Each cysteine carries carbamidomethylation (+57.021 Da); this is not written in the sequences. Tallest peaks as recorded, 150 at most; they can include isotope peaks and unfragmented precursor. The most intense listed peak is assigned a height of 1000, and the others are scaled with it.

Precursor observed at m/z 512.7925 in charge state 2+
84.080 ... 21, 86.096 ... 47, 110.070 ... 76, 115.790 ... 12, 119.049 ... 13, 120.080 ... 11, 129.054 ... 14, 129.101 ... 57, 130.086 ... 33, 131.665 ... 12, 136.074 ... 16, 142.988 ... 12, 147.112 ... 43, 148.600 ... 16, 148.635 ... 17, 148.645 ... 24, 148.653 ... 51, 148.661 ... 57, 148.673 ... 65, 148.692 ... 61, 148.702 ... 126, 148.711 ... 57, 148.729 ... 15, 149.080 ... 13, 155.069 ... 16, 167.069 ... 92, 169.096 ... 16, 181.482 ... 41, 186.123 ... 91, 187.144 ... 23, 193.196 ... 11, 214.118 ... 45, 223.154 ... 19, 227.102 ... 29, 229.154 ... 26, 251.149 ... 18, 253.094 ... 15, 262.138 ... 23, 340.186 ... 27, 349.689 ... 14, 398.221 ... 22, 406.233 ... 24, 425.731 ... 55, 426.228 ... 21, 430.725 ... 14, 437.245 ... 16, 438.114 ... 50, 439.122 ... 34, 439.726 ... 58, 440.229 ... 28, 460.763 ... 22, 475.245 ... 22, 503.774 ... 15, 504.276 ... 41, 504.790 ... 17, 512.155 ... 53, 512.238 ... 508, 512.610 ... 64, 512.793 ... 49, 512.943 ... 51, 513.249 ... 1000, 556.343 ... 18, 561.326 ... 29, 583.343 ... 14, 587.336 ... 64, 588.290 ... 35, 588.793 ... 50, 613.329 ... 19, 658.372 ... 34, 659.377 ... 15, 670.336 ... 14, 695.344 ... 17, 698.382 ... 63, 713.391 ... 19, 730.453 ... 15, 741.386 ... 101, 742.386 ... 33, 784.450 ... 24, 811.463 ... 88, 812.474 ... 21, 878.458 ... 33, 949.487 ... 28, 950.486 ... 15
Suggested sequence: NVLHSLVDK - confident, 98%
Explained intensity: 19%; Cleavages seen: 5 of 8; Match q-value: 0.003; From protein: Eukaryotic translation initiation factor 3 subunit L (EIF3L, Q9Y262); Precursor neutral mass: 1023.570 Da; Peptide ends: one end was not made by the enzyme; Residues the ladder does not order: N1-V2, S5-V7
Matched peaks: 147.112 is y1 | 262.138 is y2 | 561.326 is y5 | 698.382 is y6 | 349.689 is y6^2 | 811.463 is y7 | 406.233 is y7^2 | 214.118 is b2 | 878.458 is b8 | 129.101 is y1-H2O | 130.086 is y1-NH3 | 430.725 is b8-H2O^2 | 186.123 is a2 | 504.276 is prec-NH3^2 | 512.793 is prec^2 | 437.245 is int(VLHS) | 84.080 is imm(K-NH3) | 86.096 is imm(L/I) | 110.070 is imm(H) | 812.474 is y7 iso1

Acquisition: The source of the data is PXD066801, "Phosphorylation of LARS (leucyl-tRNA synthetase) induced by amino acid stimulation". Sample from Homo sapiens. Sample details: strain: HEK293T; material: cells; genotype: overexpression of FLAG-tagged LARS; extract: anti-FLAG affinity purification, in-gel digest of LARS band. The peptides result from digestion with trypsin. The measurements were made on Orbitrap Eclipse.